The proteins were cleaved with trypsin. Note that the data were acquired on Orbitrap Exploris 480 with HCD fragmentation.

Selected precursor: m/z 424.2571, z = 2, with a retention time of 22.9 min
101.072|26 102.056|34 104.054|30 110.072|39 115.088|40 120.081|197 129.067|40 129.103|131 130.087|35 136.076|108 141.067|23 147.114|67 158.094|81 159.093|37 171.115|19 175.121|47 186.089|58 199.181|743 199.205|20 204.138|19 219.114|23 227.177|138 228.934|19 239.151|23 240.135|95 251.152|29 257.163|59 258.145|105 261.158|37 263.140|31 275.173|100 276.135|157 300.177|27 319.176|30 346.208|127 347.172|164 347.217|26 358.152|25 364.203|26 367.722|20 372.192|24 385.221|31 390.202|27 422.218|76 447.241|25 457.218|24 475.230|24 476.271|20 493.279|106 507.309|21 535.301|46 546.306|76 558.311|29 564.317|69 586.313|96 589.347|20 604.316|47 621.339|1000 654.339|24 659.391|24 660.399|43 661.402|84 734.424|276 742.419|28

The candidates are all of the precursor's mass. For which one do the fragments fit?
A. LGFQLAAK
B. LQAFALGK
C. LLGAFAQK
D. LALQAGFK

LLGAFAQK, labeled C. Count the b and y ions that match: 3 for A, 3 for B, 8 for C and 2 for D.

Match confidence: confident
What each peak is: y6 at 621.339 | a2 at 199.181 | y7 at 734.424 | Imm-F at 120.081 | FAQ internal at 347.172 | GAF internal at 276.135 | b2 at 227.177 | y1-H2O at 129.103 | y3 at 346.208 | y4 at 493.279 | y2-NH3 at 258.145 | y2 at 275.173 | y5 at 564.317 | y1 at 147.114 | y2-H2O at 257.163 | y6-NH3 at 604.316 | GA internal at 129.067 | y1-NH3 at 130.087 | Imm-Q at 101.072 | AF internal at 219.114 | LG internal at 171.115